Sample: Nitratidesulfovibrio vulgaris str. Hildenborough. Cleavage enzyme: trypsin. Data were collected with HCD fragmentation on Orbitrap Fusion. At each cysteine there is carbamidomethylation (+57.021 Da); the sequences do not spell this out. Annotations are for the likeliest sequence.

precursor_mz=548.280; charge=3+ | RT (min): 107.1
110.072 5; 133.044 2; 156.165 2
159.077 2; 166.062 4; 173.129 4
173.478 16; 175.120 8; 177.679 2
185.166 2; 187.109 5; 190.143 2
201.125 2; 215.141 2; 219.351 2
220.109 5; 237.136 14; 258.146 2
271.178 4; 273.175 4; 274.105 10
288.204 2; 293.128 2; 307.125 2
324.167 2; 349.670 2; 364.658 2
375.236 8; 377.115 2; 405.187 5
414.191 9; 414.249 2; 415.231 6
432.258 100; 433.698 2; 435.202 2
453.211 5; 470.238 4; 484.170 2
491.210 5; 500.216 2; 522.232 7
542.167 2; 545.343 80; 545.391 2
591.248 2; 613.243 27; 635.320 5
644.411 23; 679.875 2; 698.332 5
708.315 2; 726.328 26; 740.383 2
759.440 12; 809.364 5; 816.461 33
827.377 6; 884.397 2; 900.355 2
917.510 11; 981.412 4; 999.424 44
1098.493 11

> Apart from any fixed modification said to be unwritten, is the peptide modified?
None to report.

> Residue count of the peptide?
Residues: 15.

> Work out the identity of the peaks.
imm(H) 110.072
imm(C(cam)) 133.044
internal-TG 159.077
internal-SL-CO 173.129
y1 175.120
internal-SL 201.125
internal-LT 215.141
b2 237.136
internal-LGS 258.146
y2-NH3 271.178
y5^2+ 273.175
internal-TGD 274.105
y2 288.204
b5^2+ 307.125
b3 324.167
y3 375.236
internal-SEC 377.115
b7-H2O^2+ 405.187
b7^2+ 414.191
y4-H2O 414.249
y4-NH3 415.231
y4 432.258
b8-H2O^2+ 433.698
b4-H2O 435.202
b4 453.211
b9-H2O^2+ 491.210
b9^2+ 500.216
y5 545.343
b5 613.243
y6 644.411
a6 698.332
b6-H2O 708.315
b6 726.328
y7 759.440
b7-H2O 809.364
y8 816.461
b7 827.377
b8 884.397
y9 917.510
b9-H2O 981.412
b9 999.424
b10 1098.493

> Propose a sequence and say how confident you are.
VHSECLTGDVLGSLR
Posterior probability: 0.99
Runners-up: -